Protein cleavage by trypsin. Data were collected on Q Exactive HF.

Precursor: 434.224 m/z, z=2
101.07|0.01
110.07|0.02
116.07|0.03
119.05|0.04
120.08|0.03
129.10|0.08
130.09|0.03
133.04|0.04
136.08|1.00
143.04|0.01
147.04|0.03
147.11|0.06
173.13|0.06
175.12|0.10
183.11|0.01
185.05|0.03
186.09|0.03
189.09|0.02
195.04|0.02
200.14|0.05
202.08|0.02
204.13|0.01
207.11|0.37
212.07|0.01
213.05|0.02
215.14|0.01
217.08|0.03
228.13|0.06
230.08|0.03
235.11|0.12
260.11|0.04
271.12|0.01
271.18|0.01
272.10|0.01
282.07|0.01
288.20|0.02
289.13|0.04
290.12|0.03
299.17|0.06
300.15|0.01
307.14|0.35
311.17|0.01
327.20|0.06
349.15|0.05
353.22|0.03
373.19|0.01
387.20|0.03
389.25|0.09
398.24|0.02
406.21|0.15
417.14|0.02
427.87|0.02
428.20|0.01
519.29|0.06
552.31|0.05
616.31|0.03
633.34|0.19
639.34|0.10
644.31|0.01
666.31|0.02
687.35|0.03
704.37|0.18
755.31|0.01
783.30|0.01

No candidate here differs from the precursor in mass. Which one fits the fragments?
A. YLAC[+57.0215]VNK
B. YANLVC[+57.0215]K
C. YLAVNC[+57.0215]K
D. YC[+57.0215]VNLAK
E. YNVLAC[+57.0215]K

Choice B (YANLVC[+57.0215]K). The matched b and y ions number 2 for A, 8 for B, 3 for C, 2 for D and 3 for E.

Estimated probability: 99%
Peak labels:
ion	m/z
y(1) +K	147.11
y(2) +C[+57.0215]	307.14
y(3) +V	406.21
y(4) +L	519.29
y(5) +N	633.34
y(6) +A	704.37
b(2) +YA	235.11
b(3) +N	349.15
y(1)-H2O	129.10
y(1)-NH3	130.09
y(2)-H2O	289.13
y(2)-NH3	290.12
y(5)-NH3	616.31
y(6)-NH3	687.35
a(2)	207.11
int. AN	186.09
int. NL-CO	200.14
int. NL	228.13
int. VC[+57.0215]	260.11
int. ANL	299.17
int. NLV	327.20
int. LVC[+57.0215]	373.19
int. ANLV	398.24
imm(C(cam))	133.04
imm(Y)	136.08